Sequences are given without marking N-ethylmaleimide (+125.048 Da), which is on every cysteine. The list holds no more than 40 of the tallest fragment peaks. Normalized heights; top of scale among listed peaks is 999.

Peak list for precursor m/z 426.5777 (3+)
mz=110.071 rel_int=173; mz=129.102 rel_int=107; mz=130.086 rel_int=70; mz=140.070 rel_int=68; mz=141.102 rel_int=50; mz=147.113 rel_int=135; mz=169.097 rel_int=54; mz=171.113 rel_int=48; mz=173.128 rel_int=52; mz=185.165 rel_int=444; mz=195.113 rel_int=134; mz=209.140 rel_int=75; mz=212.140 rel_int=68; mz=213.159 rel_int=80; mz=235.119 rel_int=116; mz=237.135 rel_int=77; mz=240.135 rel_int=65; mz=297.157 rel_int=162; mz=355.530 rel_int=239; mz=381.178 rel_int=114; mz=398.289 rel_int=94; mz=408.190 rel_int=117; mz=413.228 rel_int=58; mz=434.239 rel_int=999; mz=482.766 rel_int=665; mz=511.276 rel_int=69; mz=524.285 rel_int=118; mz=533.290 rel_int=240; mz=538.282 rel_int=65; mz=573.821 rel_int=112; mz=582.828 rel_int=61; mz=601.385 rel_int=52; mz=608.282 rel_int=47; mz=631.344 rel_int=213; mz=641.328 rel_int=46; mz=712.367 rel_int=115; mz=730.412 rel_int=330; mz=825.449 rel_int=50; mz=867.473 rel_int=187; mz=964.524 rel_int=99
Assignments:
* 147.113 = y1 +K
* 631.344 = y6
* 730.412 = y7 +V
* 867.473 = y8 +H
* 434.239 = y8^2
* 964.524 = y9 +P
* 482.766 = y9^2
* 533.290 = y10^2 +T
* 582.828 = y11^2 +V
* 213.159 = b2 +LV
* 129.102 = y1-18
* 130.086 = y1-17
* 524.285 = y10-18^2
* 573.821 = y11-18^2
* 185.165 = a2
* 171.113 = internal GI
* 209.140 = internal HV-28
* 235.119 = internal PH
* 237.135 = internal HV
* 110.071 = imm H
Ranked matches: {"LVTPHVEQGGIK": 0.99}
Modified residues: none | Elemental formula: C57H96N16O17 | Explained intensity: 72% | Bonds covered: 7 of 11 | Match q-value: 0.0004 | Residues whose order the peaks leave open: E7-I11

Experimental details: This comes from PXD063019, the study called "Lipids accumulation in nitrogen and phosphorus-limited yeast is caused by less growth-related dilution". Species in the dataset: Yarrowia lipolytica and Rhodotorula toruloides. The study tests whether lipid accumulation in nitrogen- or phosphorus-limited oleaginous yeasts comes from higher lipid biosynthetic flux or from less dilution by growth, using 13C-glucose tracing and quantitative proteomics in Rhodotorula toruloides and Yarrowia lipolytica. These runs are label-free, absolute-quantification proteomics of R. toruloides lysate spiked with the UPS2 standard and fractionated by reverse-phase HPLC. Sample conditions: strain: IFO0880; material: cells; method: label-free data-dependent acquisition, Orbitrap Fusion Lumos. The protease used was trypsin. The method of fragmentation was HCD.